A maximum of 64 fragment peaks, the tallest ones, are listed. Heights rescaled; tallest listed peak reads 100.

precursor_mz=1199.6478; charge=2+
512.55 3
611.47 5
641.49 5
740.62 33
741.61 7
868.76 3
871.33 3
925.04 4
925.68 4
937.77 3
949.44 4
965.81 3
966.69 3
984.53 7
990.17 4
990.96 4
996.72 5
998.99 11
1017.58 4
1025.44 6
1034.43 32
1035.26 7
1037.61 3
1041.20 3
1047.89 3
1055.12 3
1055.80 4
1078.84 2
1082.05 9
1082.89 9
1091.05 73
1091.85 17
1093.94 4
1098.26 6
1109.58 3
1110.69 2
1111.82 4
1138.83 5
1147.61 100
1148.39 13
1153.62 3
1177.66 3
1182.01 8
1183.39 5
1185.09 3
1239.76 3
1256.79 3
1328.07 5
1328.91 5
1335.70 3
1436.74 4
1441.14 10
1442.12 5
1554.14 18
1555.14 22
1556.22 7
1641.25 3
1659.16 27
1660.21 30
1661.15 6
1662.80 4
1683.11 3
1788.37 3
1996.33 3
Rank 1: VVEIVAEPGAQNQSIAELFALIS, 0.90
Modified residues: none
Chemical formula: C108H176N26O35
Monoisotopic mass: 2397.2791 Da
Precursor mass error: +0.8 ppm
Matched intensity: 17%
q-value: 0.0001
Source protein: NAD(P)-binding domain-containing protein (SELMODRAFT_83318, D8R145)
Residues: 236-258
Taxon: Selaginella moellendorffii
Observed mass: 2397.281 Da
Residues whose order the peaks leave open: V1-A6, P8-Q13, S14-S23
Peak identities: 740.62 b(7), 1660.21 y(16) iso1, 1659.16 y(16), 741.61 b(7) iso1, 611.47 b(6), 1335.70 b(13)

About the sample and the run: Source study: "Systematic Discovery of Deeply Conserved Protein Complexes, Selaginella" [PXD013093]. Species sampled: Selaginella moellendorffii. The sample: run type: fraction series; material: green tissue; extract: native protein extract, size exclusion chromatography; fraction: SEC fraction 20. The digesting enzyme was trypsin. MS/MS acquired on Orbitrap Fusion Lumos. MS2 resolution: low (0.5 m/z tolerance).